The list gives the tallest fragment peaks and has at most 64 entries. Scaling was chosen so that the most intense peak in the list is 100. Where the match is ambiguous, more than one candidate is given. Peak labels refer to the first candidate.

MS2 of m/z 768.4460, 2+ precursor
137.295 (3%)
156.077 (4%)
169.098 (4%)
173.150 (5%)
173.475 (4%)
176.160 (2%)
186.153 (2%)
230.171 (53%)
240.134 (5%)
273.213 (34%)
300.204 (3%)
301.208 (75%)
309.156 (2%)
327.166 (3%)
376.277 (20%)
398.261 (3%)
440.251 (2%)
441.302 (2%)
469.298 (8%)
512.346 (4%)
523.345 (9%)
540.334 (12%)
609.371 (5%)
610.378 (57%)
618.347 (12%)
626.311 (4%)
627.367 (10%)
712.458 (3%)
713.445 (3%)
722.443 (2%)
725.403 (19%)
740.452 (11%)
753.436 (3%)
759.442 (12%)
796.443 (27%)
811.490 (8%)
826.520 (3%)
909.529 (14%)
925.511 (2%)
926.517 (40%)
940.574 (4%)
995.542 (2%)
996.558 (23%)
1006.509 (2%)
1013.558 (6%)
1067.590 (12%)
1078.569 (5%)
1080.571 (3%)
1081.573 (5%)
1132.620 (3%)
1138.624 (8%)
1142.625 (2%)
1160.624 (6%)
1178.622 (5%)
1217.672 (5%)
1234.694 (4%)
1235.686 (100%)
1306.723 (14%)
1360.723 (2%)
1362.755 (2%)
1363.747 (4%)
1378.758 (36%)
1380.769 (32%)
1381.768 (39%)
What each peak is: y1 +K(tmt) = 376.277, y2 +F = 523.345, y3 +S = 610.378, y4 +D = 725.403, y5 +A = 796.443, y6 +L = 909.529, y7 +S = 996.558, y8 +A = 1067.590, y9 +A = 1138.624, y10 +P = 1235.686, y10(2+) = 618.347, b1 +(tmt)-A = 301.208, b2 +P = 398.261, b3 +A = 469.298, b4 +A = 540.334, b5 +S = 627.367, b6 +L = 740.452, b7 +A = 811.490, b8 +D = 926.517, b9 +S = 1013.558, b10 +F = 1160.624, y10-18 = 1217.672, b6-18 = 722.443, b9-18 = 995.542, a1 = 273.213, a3 = 441.302, a6 = 712.458, a10 = 1132.620, parent-18(2+) = 759.442, internal PA = 169.098, internal PAA = 240.134, internal PAAS = 327.166, internal PAASL = 440.251, whole tag = 230.171
Best candidate: (tmt)-APAASLADSFK(tmt) (prob. 99%)
Molecular formula: C64[13C]8H116N14[15N]2O20
Monoisotopic mass: 1534.8761 Da
Explained intensity: 75%
Bonds covered: 10 of 10
Species: Chlamydomonas reinhardtii
Observed mass: 1534.877 Da
Order not fixed by the main ion series: none

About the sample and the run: Sample source (organism): Chlamydomonas reinhardtii. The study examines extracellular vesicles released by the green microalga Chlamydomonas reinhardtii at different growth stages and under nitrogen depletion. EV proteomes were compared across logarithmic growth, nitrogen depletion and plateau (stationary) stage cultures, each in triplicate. Experimental condition: material: extracellular vesicles from culture medium. Proteolytic enzyme: trypsin. Data were collected with HCD fragmentation on Orbitrap Fusion.